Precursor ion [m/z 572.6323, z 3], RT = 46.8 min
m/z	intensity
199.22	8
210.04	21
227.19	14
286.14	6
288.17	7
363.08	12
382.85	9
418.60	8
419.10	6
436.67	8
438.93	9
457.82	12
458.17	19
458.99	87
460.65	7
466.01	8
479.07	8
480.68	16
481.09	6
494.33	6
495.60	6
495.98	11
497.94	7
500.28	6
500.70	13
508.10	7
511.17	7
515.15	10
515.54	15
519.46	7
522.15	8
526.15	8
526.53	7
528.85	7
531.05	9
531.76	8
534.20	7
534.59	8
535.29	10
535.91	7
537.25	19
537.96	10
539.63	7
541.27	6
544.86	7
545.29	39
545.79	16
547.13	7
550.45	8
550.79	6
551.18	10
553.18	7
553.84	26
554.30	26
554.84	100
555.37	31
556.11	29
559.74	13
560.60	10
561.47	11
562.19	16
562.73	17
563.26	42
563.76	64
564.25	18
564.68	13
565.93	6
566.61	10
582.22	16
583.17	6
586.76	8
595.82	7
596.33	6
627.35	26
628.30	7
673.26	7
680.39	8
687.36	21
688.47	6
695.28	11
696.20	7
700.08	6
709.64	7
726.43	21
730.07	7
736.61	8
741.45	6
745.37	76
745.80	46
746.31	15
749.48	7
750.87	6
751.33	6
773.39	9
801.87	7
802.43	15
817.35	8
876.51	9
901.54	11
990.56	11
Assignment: ILADKAC[Carbamidomethyl]AFVTYTSR
Probability: 0.99
PTMs: carbamidomethylation on C7 | Elemental formula: C76H122N20O23S | Precursor mass error: +2.2 ppm | Matched intensity: 18% | Neutral mass: 1714.875 Da | Residues whose order the peaks leave open: A3-K5, A6-F9, T13-R15
Peak assignments: y13²⁺ (745.37); b10²⁺ (545.29); y5 (627.35); y6 (726.43); b2 (227.19); y3 (363.08); b9 (990.56); b9²⁺ (495.98); y4 (526.15); a2 (199.22); y5 M+1 (628.30); y14²⁺ (801.87); b11²⁺ (595.82); b5 (541.27)

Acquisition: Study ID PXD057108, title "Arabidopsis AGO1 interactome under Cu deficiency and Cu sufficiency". The biological material was derived from Arabidopsis thaliana. The sample: strain: Col-0; material: seedlings; time: 12 days growth; extract: Strep-Tactin affinity purification of TST-AGO1 complexes. Enzyme used for proteolysis: trypsin. Spectra from Orbitrap Fusion, fragmentation method CID. Low-resolution MS/MS; allow 0.5 m/z on fragment masses.